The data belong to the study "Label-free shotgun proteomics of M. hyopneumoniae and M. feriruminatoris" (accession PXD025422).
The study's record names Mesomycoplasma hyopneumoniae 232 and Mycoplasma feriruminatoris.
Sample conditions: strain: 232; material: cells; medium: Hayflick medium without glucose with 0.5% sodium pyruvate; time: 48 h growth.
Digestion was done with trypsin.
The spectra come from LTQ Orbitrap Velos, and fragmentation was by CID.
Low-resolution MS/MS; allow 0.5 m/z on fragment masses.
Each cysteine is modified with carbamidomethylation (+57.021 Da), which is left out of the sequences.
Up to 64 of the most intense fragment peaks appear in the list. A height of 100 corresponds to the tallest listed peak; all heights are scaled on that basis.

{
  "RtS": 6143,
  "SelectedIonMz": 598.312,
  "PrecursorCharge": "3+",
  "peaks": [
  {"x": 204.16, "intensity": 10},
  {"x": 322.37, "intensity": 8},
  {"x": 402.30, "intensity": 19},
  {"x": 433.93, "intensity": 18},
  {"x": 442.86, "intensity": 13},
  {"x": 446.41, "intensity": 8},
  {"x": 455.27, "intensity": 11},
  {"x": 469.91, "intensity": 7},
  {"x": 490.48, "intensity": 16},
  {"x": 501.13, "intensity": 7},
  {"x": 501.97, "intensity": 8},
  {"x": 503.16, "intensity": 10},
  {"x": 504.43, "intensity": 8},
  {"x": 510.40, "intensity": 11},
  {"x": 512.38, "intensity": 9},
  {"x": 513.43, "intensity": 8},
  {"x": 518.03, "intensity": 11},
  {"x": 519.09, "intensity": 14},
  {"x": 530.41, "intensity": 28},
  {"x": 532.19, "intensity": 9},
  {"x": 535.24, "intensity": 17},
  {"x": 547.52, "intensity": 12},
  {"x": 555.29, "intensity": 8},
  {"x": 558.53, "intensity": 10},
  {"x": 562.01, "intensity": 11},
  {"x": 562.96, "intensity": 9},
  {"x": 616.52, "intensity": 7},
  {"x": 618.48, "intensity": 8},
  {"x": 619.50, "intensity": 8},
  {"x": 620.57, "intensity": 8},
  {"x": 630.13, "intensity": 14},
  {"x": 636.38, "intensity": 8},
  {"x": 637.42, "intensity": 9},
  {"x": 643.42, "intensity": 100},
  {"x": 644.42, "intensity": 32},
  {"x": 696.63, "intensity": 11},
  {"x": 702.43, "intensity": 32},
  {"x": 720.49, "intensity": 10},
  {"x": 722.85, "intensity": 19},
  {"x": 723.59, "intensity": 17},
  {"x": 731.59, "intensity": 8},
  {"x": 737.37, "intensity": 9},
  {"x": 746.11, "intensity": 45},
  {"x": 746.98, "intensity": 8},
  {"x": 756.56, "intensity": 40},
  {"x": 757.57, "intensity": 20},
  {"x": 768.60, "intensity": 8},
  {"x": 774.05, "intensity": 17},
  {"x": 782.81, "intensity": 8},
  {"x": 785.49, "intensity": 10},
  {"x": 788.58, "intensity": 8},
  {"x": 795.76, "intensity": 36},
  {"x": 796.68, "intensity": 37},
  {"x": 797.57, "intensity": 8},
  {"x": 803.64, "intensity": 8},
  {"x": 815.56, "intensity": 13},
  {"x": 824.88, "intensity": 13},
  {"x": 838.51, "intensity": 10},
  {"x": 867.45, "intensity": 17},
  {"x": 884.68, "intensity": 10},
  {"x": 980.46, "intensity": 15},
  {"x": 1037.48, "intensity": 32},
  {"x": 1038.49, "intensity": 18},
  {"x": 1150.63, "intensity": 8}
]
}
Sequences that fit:
* SNFWTDSAQIIQVVGK [0.99]
Modified residues: none
Molecular formula: C81H125N21O25
Calculated monoisotopic mass: 1791.9155 Da
Matched intensity: 58%
Cleavages seen: 12 of 15
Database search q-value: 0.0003
Source protein: Methionine--tRNA ligase (metG, Q600P5)
Precursor neutral mass: 1791.914 Da
Stretches of unproven order: S1-N2, D6-S7, G15-K16
Peak identities:
  643.42 y6
  746.11 b13^2
  756.56 y7
  796.68 y14^2
  795.76 b14^2
  1037.48 b9
  644.42 y6 M+1
  530.41 y5
  757.57 y7 M+1
  722.85 y13^2
  402.30 y4
  1038.49 b9 M+1
  535.24 b4
  630.13 y12^2
  442.86 y8^2
  455.27 b8^2
  696.63 b12^2
  510.40 b9-H2O^2
  838.51 b7
  204.16 y2
  884.68 y8
  512.38 y5-H2O
  1150.63 b10
  446.41 b8-H2O^2
  322.37 y6^2
  636.38 b5